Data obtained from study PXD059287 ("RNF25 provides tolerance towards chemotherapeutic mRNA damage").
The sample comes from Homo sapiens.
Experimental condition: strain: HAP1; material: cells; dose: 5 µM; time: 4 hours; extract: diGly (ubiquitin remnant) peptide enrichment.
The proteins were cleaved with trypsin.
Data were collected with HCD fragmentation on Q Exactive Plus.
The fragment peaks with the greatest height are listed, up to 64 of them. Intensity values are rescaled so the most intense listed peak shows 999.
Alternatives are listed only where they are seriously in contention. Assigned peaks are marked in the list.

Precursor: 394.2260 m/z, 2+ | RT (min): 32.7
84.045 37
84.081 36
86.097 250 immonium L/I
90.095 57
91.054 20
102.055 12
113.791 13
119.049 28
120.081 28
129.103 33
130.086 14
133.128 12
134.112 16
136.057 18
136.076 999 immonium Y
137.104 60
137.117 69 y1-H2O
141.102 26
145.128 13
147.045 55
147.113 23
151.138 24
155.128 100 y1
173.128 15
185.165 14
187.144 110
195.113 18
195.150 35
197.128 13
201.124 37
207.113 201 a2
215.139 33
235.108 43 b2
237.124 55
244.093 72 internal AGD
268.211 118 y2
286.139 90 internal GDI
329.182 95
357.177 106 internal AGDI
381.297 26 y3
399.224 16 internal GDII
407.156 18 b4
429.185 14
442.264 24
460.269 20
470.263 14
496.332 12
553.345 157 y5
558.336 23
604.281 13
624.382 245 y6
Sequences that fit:
1. YAGDIIK(+8.01) (99%)
Mods: a heavy SILAC label on K7
Elemental formula: C30[13C]6H58N6[15N]2O11
Error: +0.9 ppm
Bonds covered: 5 of 6
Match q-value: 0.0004
Protein match: Probable ATP-dependent RNA helicase DDX46 (DDX46, Q7L014)
Residues whose order the peaks leave open: G3-D4